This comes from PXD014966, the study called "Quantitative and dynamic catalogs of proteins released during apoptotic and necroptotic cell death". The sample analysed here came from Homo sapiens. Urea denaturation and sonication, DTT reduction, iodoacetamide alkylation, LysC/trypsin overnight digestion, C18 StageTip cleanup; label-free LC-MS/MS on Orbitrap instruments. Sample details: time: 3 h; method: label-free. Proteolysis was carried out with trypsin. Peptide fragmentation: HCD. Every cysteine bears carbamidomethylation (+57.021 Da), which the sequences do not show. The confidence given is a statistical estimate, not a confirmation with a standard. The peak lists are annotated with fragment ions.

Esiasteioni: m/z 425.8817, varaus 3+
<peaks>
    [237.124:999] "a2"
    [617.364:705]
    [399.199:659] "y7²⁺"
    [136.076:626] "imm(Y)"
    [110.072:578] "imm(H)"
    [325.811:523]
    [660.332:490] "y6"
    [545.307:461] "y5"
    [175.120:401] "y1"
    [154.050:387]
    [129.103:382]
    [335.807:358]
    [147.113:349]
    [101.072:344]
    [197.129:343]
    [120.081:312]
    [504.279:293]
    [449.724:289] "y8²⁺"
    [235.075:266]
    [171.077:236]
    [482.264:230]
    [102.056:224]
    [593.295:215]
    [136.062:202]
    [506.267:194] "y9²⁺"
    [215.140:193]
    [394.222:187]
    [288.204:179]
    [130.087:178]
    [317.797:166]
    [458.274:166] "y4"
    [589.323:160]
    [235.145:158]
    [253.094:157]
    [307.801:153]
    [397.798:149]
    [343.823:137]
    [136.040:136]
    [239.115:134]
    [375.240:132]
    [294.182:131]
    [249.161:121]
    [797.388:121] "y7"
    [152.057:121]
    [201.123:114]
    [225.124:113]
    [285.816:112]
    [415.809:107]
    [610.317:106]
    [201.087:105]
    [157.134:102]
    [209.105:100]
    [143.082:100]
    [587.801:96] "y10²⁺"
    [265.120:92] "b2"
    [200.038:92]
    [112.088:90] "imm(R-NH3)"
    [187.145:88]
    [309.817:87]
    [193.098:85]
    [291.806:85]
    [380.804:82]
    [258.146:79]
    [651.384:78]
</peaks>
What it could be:
  TYLTHDSPSVR, probability 0.99
Modifications: none
Monoisotopic mass: 1274.6255 Da
Error: -1.8 ppm
Bonds covered: 8 of 10
Measured neutral mass: 1274.623 Da
Stretches of unproven order: P8-V10